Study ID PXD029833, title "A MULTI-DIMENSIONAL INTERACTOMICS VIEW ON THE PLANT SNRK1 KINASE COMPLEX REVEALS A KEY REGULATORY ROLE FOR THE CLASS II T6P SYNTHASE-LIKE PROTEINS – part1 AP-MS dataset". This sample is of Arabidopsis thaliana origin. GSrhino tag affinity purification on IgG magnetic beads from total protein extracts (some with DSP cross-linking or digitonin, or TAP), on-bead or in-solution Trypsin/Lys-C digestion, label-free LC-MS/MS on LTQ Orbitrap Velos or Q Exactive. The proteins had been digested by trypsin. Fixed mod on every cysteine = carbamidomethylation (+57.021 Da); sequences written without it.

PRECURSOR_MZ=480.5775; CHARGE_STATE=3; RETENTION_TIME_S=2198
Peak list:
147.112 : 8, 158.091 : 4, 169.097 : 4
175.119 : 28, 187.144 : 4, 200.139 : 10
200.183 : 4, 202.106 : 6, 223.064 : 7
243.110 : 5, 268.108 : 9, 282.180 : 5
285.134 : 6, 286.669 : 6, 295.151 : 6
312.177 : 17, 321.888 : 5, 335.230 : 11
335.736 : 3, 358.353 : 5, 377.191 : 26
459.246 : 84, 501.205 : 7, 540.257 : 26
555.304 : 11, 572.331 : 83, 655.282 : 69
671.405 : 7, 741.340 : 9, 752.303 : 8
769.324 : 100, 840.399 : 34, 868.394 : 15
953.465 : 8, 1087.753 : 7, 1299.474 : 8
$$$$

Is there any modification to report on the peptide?
No reportable modification.

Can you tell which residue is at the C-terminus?
Arginine, i.e. R.

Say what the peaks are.
175.119: y1+ +R, 312.177: y2+ +H, 459.246: y3+ +F, 572.331: y4+ +L, 286.669: y4++, 671.405: y5+ +V, 377.191: b3+ +RGY, 540.257: b4+ +Y, 655.282: b5+ +D, 769.324: b6+ +N, 868.394: b7+ +V, 158.091: y1-NH3+, 295.151: y2-NH3+, 555.304: y4-NH3+, 752.303: b6-NH3+, 840.399: a7+, 285.134: int. FH

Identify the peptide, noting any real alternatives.
- RGYYDNVLFHR 0.99

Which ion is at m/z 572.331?
m/z 572.331 is labelled y4+, which refers to the last 4 residues (LFHR), charge 1+.

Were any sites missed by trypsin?
Yes, 1; the enzyme did not cut after R1.

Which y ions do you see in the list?
y1, y2, y3, y4 and y5.

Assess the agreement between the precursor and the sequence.
The m/z should be 480.5775 in theory, so the error is +0.1 ppm.